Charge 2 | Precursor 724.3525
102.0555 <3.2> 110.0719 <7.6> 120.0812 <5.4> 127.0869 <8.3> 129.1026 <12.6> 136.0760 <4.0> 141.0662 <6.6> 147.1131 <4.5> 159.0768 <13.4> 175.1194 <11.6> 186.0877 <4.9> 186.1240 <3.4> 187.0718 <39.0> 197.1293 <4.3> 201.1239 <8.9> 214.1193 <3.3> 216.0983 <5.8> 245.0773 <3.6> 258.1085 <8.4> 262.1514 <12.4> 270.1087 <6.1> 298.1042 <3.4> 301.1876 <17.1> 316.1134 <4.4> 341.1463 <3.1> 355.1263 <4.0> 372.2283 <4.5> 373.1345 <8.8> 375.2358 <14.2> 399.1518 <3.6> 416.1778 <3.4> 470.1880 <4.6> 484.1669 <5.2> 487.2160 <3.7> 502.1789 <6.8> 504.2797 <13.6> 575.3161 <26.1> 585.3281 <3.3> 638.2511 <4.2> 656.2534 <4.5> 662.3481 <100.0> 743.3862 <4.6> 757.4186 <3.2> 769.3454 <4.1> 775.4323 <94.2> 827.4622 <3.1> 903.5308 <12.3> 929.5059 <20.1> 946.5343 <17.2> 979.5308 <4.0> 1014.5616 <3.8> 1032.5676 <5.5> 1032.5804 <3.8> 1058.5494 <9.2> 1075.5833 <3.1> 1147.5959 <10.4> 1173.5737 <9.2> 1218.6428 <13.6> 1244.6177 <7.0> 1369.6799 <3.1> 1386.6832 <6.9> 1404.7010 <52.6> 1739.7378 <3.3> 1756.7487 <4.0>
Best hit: GEADEK[Carbamyl]LSAELSR, 0.90
Formula: C58H98N18O25
Calculated monoisotopic mass: 1446.6951 Da
Share of listed intensity explained: 65%
Cleavages seen: 11 of 12
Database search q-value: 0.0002
Protein: RNA polymerase-associated protein RapA (rapA, A0A7H8U9C5)
Protein positions: 908-920
Precursor neutral mass: 1446.690 Da
Order not shown by the fragments: G1-E2
Peak annotations: 102.0555: imm E; 159.0768: a2; 175.1194: y1; 187.0718: b2; 201.1239: int(LS); 245.0773: int(DE); 258.1085: b3; 262.1514: y2; 298.1042: int(EAD-H2O); 316.1134: int(EAD); 355.1263: b4-H2O; 373.1345: b4; 375.2358: y3; 416.1778: int(DEK[Carbamyl]); 484.1669: b5-H2O; 487.2160: int(ADEK[Carbamyl]); 502.1789: b5; 504.2797: y4; 575.3161: y5; 656.2534: b6-NH3; 662.3481: y6; 757.4186: y7-H2O; 769.3454: b7-NH3; 775.4323: y7; 929.5059: y8-NH3; 946.5343: y8; 1058.5494: y9-NH3; 1075.5833: y9; 1173.5737: y10-NH3; 1244.6177: y11-NH3

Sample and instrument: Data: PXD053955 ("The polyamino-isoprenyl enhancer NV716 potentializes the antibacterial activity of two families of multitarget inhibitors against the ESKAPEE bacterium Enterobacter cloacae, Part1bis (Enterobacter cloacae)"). The origin of the sample is Enterobacter cloacae. Sample details: strain: ATCC 23355; material: cell lysate; extract: streptavidin enrichment of click-labelled proteins. Proteolytic enzyme: trypsin. Spectra from Q Exactive Plus. Multiply charged fragments may be listed at their singly charged m/z, since the data were charge-deconvoluted.